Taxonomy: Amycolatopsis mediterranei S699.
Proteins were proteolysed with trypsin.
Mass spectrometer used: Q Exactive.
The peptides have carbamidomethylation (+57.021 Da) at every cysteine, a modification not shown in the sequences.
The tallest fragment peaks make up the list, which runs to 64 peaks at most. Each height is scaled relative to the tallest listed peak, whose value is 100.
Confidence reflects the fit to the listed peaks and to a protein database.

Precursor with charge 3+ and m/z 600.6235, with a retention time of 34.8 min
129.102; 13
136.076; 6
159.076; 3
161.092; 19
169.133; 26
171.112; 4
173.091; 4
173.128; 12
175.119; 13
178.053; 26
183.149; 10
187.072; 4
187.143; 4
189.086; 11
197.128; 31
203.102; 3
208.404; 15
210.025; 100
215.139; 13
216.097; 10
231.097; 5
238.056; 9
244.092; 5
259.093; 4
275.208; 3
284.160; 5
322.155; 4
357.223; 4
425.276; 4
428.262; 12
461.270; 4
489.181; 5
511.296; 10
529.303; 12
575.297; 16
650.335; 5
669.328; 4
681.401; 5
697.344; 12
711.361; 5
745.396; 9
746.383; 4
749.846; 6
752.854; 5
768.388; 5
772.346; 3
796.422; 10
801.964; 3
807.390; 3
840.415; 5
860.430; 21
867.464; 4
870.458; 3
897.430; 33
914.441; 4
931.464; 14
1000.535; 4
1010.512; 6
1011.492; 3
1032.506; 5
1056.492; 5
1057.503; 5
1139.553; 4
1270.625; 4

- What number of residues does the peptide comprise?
  The peptide has 16 residues.

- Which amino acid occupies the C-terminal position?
  Lysine [K].

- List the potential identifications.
  1. TSLTEEEIGEYSGEKK (99%)

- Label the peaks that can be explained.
  897.430 y_8, 161.092 a_2, 129.102 y_1-H2O, 189.086 b_2, 136.076 immonium Y, 1010.512 y_9, 749.846 y_13^2, 711.361 y_6, 284.160 b_3-H2O, 461.270 y_4, 1139.553 y_10, 275.208 y_2

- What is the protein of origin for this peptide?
  DNA 3'-5' helicase (RAM_43870, A0A9R0P6W7), residues 245 to 260.